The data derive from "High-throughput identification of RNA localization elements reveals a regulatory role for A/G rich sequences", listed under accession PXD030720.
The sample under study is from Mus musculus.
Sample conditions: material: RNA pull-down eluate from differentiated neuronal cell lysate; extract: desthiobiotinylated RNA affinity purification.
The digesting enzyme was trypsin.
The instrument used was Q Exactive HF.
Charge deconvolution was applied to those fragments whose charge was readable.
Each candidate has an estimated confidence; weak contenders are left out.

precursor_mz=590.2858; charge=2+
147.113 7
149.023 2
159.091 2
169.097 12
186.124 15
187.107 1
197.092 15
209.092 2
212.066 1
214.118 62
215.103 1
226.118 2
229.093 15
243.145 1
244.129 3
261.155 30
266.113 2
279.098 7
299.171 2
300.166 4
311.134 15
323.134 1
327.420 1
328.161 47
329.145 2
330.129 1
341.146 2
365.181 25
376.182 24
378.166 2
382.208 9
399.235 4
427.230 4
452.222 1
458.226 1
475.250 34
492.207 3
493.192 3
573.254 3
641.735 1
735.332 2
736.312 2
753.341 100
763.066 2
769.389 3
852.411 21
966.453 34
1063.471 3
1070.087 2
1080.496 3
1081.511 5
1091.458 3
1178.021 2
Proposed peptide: VNNVYDVDNK
Posterior probability: 99%
Chemical formula: C50H78N14O19
Monoisotopic mass: 1178.5568 Da
Mass error: +0.2 ppm
Cleavages seen: 8 of 9
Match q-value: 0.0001
Species: Mus musculus
Precursor neutral mass: 1178.557 Da
Labelled peaks: 147.11 -> y1, 186.12 -> a2, 187.11 -> int(DV-CO), 197.09 -> b2-NH3, 214.12 -> b2, 215.10 -> int(DV), 229.09 -> int(NN), 243.15 -> y2-H2O, 244.13 -> y2-NH3, 261.16 -> y2, 279.10 -> int(YD), 300.17 -> a3, 311.13 -> b3-NH3, 328.16 -> b3, 329.15 -> int(VDN), 330.13 -> int(DVD), 376.18 -> y3, 378.17 -> int(VYD), 399.24 -> a4, 427.23 -> b4, 458.23 -> y4-NH3, 475.25 -> y4, 492.21 -> int(NVYD), 493.19 -> int(YDVD), 573.25 -> y5-NH3, 735.33 -> y6-H2O, 736.31 -> y6-NH3, 753.34 -> y6, 852.41 -> y7, 966.45 -> y8, 1063.47 -> y9-NH3, 1080.50 -> y9